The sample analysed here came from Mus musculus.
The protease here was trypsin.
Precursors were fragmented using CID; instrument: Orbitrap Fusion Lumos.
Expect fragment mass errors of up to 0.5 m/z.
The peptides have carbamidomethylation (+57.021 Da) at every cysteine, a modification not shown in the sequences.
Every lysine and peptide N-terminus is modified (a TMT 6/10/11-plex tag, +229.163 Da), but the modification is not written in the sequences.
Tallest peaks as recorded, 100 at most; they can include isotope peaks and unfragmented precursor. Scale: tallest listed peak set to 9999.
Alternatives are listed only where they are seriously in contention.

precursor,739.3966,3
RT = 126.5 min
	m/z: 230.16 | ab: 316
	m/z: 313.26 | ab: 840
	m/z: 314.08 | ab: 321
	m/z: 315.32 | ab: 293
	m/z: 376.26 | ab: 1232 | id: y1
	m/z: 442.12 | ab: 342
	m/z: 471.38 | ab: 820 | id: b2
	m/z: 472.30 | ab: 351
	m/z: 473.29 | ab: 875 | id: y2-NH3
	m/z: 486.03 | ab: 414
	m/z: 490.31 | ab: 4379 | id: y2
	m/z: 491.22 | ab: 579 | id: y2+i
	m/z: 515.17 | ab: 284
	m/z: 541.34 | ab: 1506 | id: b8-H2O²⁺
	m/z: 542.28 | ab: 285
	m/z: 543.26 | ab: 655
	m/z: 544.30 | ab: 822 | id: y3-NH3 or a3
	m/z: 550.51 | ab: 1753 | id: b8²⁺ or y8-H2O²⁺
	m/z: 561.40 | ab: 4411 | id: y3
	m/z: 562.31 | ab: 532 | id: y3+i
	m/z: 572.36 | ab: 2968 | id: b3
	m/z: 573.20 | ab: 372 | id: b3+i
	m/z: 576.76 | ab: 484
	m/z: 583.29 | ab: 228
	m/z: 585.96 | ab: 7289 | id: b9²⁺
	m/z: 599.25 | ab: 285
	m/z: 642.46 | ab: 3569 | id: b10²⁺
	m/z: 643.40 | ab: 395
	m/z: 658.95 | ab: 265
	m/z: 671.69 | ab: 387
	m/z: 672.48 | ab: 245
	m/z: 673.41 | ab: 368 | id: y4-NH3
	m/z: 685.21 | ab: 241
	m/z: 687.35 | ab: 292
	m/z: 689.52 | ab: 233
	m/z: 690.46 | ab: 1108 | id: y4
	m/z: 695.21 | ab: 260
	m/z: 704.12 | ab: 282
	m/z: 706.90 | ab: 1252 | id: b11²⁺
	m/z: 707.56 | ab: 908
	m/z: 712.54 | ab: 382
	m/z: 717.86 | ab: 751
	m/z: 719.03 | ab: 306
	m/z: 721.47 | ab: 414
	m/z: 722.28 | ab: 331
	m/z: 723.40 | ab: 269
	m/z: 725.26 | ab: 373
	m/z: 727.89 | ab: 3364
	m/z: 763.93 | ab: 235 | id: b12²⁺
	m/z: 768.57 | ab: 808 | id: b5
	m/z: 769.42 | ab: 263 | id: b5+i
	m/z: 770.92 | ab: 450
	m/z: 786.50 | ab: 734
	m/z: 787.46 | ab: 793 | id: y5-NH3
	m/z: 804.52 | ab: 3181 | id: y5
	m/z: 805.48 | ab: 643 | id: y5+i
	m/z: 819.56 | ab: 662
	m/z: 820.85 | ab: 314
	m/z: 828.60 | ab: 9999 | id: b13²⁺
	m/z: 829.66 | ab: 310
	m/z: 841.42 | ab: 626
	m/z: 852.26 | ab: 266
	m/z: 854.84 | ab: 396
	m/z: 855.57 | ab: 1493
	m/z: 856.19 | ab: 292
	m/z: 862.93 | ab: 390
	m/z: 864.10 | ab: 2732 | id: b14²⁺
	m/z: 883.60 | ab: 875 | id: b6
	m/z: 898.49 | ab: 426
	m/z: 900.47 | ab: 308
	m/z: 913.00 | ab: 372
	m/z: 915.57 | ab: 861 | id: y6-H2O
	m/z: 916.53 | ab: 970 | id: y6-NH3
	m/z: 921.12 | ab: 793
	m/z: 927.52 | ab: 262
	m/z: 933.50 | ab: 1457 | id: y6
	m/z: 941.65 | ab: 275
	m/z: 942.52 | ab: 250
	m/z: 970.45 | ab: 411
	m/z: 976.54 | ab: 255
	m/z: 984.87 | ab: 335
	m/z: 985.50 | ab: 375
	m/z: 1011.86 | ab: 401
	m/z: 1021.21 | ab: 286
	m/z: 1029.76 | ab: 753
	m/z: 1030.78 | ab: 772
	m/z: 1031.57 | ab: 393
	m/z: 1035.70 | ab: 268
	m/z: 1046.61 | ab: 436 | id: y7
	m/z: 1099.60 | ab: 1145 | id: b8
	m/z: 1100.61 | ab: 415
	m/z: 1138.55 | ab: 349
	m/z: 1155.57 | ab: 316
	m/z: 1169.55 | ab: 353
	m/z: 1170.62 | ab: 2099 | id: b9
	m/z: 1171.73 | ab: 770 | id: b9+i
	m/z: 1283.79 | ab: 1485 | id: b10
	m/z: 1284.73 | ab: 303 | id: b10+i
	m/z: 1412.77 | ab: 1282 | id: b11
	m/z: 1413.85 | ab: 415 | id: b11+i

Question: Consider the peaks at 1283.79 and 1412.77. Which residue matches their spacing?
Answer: The residue matching the gap of 128.98 is glutamate (E), residue mass 129.04.

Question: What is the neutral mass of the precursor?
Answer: 2215.168 Da; that is (m/z − 1.00728) times 3.

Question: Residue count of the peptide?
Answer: Its length is 16 residues.

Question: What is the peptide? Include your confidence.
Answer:
1) QLTPVDSEALENEANK, probability 99%